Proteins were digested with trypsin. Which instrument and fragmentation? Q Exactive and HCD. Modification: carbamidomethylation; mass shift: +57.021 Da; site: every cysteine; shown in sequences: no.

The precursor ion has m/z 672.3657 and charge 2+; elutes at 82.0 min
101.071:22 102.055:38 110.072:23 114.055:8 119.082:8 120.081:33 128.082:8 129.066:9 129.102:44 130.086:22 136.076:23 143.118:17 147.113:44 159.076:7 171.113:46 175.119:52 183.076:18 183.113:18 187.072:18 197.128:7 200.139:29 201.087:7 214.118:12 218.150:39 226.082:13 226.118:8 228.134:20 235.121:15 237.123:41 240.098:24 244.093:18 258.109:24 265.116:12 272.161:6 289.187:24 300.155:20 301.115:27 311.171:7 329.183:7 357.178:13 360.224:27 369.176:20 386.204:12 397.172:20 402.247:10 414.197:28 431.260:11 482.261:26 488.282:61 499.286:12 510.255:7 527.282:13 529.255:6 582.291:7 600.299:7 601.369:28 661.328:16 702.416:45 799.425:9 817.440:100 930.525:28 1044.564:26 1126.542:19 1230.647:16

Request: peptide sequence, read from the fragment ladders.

The precursor at m/z 672.3657 with charge 2+ has a neutral mass of 1342.717 Da.

y series | from C-terminus | start H2O + H+ (19.018):
y1 147.113: +128.095 = K
y2 218.150: +71.037 = A
y3 289.187: +71.037 = A
y4 360.224: +71.037 = A
y5 431.260: +71.036 = A
y6 488.282: +57.022 = G
y7 601.369: +113.087 = L/I
y8 702.416: +101.047 = T
y9 817.440: +115.024 = D
y10 930.525: +113.085 = L/I
y11 1044.564: +114.039 = N
Delta (MH+ - last y): 299.16 = a gap that could be L/I + W

Stepping through the b ions from the N-terminus, beginning from a proton (1.007):
b2 171.113: +170.106 = a gap that could be A + V, or G + L/I
b3 300.155: +129.042 = E
b4 414.197: +114.042 = N
b5 527.282: +113.085 = L/I

That gives <170.106>ENLDTLGAAAAK; these steps do not settle the rest. L = Leu or Ile.

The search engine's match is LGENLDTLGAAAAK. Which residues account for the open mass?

LG accounts for the 170.106 gap (calc. 170.106).
Its calculated mass is 1342.709 Da, and the precursor gives 1342.717.

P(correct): 99%
Explained peaks: 147.113 = y1, 218.150 = y2, 289.187 = y3, 360.224 = y4, 431.260 = y5, 488.282 = y6, 601.369 = y7, 702.416 = y8, 817.440 = y9, 930.525 = y10, 1044.564 = y11, 171.113 = b2, 300.155 = b3, 414.197 = b4, 527.282 = b5, 129.102 = y1-H2O, 130.086 = y1-NH3, 200.139 = y2-H2O, 799.425 = y9-H2O, 397.172 = b4-NH3, 510.255 = b5-NH3, 143.118 = a2, 272.161 = a3, 386.204 = a4, 499.286 = a5, 101.071 = internal GA-CO, 129.066 = internal GA, 159.076 = internal GE-CO, 187.072 = internal GE, 214.118 = internal AAA, 226.082 = internal EN-H2O, 228.134 = internal NL, 244.093 = internal EN, 301.115 = internal GEN, 357.178 = internal ENL, 102.055 = immonium E